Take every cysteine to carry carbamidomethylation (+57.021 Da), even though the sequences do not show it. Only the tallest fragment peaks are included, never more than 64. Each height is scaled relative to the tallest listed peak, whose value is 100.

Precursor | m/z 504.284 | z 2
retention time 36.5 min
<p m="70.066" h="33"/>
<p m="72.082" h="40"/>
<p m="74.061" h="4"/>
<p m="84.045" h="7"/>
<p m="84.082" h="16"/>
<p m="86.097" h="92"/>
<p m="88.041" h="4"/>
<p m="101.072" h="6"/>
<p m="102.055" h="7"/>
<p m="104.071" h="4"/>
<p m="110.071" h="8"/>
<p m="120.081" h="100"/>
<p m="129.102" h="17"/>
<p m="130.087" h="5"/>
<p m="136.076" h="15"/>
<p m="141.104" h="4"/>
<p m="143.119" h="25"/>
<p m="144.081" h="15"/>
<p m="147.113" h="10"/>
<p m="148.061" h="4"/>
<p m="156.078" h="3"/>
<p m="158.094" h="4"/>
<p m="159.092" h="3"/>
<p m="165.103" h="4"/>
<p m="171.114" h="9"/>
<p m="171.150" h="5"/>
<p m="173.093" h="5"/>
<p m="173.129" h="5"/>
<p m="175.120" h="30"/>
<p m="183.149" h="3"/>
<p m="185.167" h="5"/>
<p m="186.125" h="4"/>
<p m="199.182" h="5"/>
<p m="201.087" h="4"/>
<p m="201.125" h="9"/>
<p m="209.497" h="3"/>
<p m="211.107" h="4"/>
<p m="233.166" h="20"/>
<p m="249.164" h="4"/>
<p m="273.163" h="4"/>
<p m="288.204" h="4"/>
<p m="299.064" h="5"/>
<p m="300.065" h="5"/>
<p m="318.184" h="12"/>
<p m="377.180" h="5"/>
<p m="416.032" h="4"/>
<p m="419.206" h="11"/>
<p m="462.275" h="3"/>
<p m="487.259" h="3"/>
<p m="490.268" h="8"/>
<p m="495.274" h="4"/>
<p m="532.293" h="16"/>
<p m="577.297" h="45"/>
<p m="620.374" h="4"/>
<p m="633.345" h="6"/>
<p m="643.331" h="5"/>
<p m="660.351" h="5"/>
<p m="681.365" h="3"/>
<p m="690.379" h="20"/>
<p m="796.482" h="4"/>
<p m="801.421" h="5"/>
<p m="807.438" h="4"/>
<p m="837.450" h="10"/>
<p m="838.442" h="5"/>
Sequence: GLFISISDR
Confidence: very strong, 99%
PTMs: none
Elemental formula: C45H74N12O14
Monoisotopic mass: 1006.5447 Da
Cleavages seen: 6 of 8
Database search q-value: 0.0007
Protein match: NAD-dependent malic enzyme, mitochondrial (ME2, P23368)
Protein positions: 132-140
Protein's organism: Homo sapiens
Stretches of unproven order: G1-L2, S7-D8
Labelled peaks: 175.120 = y1 | 377.180 = y3 | 490.268 = y4 | 577.297 = y5 | 690.379 = y6 | 837.450 = y7 | 171.114 = b2 | 318.184 = b3 | 158.094 = y1-NH3 | 143.119 = a2 | 495.274 = precursor-H2O^2+ | 173.129 = int(IS-CO) | 201.125 = int(IS) | 86.097 = imm L/I | 88.041 = imm D | 120.081 = imm F

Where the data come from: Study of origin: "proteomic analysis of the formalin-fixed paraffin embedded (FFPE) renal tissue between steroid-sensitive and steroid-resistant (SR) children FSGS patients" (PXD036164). The origin of the sample is Homo sapiens. Sample details: material: kidney biopsy, formalin-fixed paraffin-embedded; clinical group: focal segmental glomerulosclerosis (children). Digestion protease: trypsin. The instrument was Q Exactive HF, and the fragmentation method was HCD.